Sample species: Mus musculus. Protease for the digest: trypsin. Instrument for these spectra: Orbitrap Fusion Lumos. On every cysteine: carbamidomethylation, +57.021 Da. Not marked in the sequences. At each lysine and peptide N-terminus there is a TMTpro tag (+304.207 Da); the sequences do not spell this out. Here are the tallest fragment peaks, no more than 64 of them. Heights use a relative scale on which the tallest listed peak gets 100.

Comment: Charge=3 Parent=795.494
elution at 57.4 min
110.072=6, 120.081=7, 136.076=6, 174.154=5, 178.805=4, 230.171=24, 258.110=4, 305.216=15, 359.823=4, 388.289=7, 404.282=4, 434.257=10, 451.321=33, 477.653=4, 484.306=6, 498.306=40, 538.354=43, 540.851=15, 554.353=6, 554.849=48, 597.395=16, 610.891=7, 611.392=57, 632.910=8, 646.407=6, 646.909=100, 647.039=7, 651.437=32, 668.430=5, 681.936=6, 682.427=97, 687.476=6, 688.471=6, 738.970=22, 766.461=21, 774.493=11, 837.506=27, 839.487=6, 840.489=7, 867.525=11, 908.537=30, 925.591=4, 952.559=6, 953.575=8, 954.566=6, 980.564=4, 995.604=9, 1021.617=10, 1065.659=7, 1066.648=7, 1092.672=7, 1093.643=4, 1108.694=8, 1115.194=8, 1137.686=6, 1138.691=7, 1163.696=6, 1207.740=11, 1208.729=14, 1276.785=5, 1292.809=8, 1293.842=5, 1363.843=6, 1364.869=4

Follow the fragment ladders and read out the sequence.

The precursor at m/z 795.494 with charge 3+ has a neutral mass of 2383.460 Da.

In the y series, reading runs from the C-terminus and begins at water plus a proton (19.018):
y1 451.321: +432.303 = K(+304.21)
y2 538.354: +87.033 = S
y3 651.437: +113.083 = L/I
y4 766.461: +115.024 = D
y5 837.506: +71.045 = A
y6 908.537: +71.031 = A
y7 1021.617: +113.080 = L/I
y8 1092.672: +71.055 = A
y9 1163.696: +71.024 = A
y10 1276.785: +113.089 = L/I
Going from the last y ion to the whole peptide (MH+): 1107.68 = a gap of unknown composition

The b ions, taken from the N-terminus, build up from a proton (1.007):
b1 434.257: +433.250 = E with the terminal +304.21
b3 995.604: +561.347 = maybe E + K(+304.21); order not shown
b4 1108.694: +113.090 = L/I
b6 1292.809: +184.115 = maybe A + L/I; order not shown
b7 1363.843: +71.034 = A

These singly charged ions give only part of the sequence: E<561.347>LLAALAADLSK. Leu and Ile weigh the same, so both are written L.

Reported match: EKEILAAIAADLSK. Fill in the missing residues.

K(+304.21)E weighs 561.345, for the gap of 561.347.
The whole peptide comes to 2383.451 Da, against 2383.460 measured.

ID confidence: confident, 99%
Ion assignments:
258.110  int(AAD)
305.216  cleaved tag
434.257  b1
451.321  y1
498.306  b3(2+)
538.354  y2
554.849  b4(2+)
611.392  b5(2+)
646.909  b6(2+)
651.437  y3
682.427  b7(2+)
738.970  b8(2+)
766.461  y4
774.493  b9(2+)
837.506  y5
867.525  b11(2+)
908.537  y6
995.604  b3
1021.617  y7
1092.672  y8
1108.694  b4
1163.696  y9
1276.785  y10
1292.809  b6
1363.843  b7